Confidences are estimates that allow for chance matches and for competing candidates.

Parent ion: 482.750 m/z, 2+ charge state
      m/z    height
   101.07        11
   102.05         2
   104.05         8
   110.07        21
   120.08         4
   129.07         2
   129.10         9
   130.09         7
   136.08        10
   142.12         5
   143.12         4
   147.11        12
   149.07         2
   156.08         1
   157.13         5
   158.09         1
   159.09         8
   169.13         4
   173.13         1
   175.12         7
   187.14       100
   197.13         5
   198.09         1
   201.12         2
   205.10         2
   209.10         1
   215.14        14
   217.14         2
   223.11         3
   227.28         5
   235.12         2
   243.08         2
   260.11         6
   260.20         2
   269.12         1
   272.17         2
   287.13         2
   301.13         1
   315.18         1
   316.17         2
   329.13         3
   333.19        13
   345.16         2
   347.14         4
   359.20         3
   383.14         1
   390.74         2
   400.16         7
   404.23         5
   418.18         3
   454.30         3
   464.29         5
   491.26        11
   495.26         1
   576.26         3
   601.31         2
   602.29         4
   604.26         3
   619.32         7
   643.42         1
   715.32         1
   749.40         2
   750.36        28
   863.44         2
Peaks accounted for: y1 +K (147.11), y2 +W (333.19), y3 +A (404.23), y4 +S (491.26), y5 +Q (619.32), y6 +M (750.36), y7 +I (863.44), b2 +TI (215.14), y1-H2O (129.10), y1-NH3 (130.09), y2-H2O (315.18), y2-NH3 (316.17), y5-H2O (601.31), y5-NH3 (602.29), b2-H2O (197.13), a2 (187.14), internal-MQ (260.11), internal-QSA-H2O (269.12), internal-QSA (287.13), internal-MQS-H2O (329.13), internal-SAW (345.16), internal-MQS (347.14), internal-MQSA (418.18), imm(Q) (101.07), imm(M) (104.05), imm(W) (159.09)
Suggested sequence: TIMQSAWK
Certainty: 99%
Alternative assignments: none close
Mods: none
Theoretical neutral mass: 963.4848 Da
Backbone bonds with an ion: 7 of 7
Neutral mass: 963.485 Da
Cleavage: one end was not made by the enzyme

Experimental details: Cleavage enzyme: trypsin. Fragmentation mode: HCD.